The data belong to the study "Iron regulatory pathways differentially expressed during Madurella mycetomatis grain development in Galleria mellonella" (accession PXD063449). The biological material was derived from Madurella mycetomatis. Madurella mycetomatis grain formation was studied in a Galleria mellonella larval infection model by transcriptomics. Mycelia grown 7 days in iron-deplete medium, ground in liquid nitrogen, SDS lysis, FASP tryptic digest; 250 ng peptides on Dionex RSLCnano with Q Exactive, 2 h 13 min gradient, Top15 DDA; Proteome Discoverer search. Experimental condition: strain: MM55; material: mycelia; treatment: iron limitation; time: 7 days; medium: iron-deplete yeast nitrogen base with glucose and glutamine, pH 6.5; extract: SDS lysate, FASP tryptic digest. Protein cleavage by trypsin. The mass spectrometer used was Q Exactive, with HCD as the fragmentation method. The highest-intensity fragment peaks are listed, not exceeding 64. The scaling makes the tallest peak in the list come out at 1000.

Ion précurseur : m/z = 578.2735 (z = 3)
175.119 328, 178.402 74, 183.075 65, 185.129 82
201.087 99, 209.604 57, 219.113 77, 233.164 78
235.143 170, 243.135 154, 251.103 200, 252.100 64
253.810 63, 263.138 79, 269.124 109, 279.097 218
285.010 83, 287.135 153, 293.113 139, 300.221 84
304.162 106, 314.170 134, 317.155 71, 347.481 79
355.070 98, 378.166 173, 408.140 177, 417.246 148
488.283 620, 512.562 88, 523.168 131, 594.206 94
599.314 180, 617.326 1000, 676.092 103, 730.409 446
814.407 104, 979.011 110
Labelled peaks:
175.119,y1
183.075,EA-H2O internal
185.129,AL internal
201.087,EA internal
219.113,AF internal
235.143,a2
243.135,IE internal
251.103,YD-CO internal
263.138,b2
279.097,YD internal
287.135,y2-NH3
293.113,YE internal
304.162,y2
314.170,IEA internal
378.166,b3
408.140,DYE internal
417.246,y3
488.283,y4
523.168,DYED internal
599.314,y5-H2O
617.326,y5
730.409,y6
Peptide call: VYDYEDAFIEALER
ID confidence: secure, 99%
Modifications: none
Molecular formula: C79H113N17O27
Monoisotopic mass: 1731.7992 Da
Precursor error: -0.3 ppm
Explained intensity: 78%
Protein: dihydroxy-acid dehydratase (MMYC01_201742, A0A175WD94)
Residues: 449-462
Organism: Madurella mycetomatis
Neutral mass: 1731.799 Da
Residues whose order the peaks leave open: V1-Y2, Y4-F8